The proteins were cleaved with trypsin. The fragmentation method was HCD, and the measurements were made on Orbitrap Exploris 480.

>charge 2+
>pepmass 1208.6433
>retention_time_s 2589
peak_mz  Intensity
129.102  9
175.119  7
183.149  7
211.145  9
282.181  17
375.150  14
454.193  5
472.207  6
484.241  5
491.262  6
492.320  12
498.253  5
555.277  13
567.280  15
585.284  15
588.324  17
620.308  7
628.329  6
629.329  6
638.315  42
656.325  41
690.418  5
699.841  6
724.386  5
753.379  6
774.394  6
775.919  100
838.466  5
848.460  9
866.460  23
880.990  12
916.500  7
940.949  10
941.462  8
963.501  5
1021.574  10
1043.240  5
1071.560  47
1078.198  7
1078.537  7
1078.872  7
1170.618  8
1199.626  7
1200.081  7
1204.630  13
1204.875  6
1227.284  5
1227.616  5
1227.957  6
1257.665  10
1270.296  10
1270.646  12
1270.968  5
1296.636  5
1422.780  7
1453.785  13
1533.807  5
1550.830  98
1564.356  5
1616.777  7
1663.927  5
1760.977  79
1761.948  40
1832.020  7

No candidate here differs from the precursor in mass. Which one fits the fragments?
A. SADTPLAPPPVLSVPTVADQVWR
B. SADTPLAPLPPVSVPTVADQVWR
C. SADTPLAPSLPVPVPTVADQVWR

Candidate B.

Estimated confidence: confident, 99%
Peak identities: 175.119: y1, 588.324: y4, 774.394: y6, 1071.560: y9, 1170.618: y10, 1257.665: y11, 629.329: y11(2+), 1453.785: y13, 1550.830: y14, 775.919: y14(2+), 1663.927: y15, 1760.977: y16, 880.990: y16(2+), 1832.020: y17, 916.500: y17(2+), 1021.574: y19(2+), 375.150: b4, 472.207: b5, 585.284: b6, 656.325: b7, 753.379: b8, 866.460: b9, 963.501: b10, 1533.807: y14-NH3, 454.193: b5-H2O, 567.280: b6-H2O, 638.315: b7-H2O, 848.460: b9-H2O, 628.329: a7, 838.466: a9, 1199.626: prec-H2O(2+), 183.149: int(PL-CO), 211.145: int(PL), 282.181: int(PLA), 484.241: int(PTVAD), 492.320: int(PLAPL)